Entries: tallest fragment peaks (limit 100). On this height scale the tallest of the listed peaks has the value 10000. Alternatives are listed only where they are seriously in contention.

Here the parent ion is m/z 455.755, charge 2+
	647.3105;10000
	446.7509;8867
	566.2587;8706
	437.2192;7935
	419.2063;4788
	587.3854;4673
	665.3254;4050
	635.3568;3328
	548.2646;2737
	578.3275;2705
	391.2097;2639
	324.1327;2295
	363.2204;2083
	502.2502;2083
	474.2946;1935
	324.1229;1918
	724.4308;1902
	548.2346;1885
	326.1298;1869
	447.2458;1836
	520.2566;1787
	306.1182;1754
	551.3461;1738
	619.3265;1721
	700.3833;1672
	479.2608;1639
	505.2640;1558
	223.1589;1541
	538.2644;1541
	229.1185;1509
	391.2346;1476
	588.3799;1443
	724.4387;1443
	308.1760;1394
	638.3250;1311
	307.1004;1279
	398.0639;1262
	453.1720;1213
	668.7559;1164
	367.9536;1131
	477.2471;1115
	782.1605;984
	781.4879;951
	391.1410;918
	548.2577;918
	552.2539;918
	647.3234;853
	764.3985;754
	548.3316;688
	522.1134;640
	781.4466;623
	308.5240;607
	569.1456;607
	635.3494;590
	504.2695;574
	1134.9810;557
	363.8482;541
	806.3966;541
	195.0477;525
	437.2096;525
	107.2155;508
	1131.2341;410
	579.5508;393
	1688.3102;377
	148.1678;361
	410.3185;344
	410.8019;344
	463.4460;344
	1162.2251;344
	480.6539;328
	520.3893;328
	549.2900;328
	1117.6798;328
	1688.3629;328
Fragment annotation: 474.2946 -> y4 | 587.3854 -> y5 | 724.4387 -> y6 | 391.2346 -> y7++ | 324.1327 -> b3 | 437.2096 -> b4 | 566.2587 -> b5 | 665.3254 -> b6 | 764.3985 -> b7 | 306.1182 -> b3-H2O | 419.2063 -> b4-H2O | 647.3105 -> b6-H2O | 538.2644 -> a5 | 446.7509 -> p-H2O++ | 447.2458 -> p-NH3++ | 229.1185 -> internal-EV | 308.1760 -> internal-GHI | 437.2192 -> internal-GHIE | 479.2608 -> internal-HIEV
Ranking:
1. EGHIEVVK, very strong
Molecular formula: C40H67N11O13
Backbone bonds with an ion: 7 of 7
Neutral mass: 909.495 Da
Order not fixed by the main ion series: none

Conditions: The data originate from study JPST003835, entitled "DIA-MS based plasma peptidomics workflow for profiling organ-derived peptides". Material from Mus musculus was analysed. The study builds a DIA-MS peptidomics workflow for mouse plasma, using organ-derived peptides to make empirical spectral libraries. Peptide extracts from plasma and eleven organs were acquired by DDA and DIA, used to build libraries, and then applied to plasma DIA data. Sample conditions: material: liver; extract: endogenous peptide extract. The workflow contained no protease digestion step. Note that the instrument was timsTOF HT.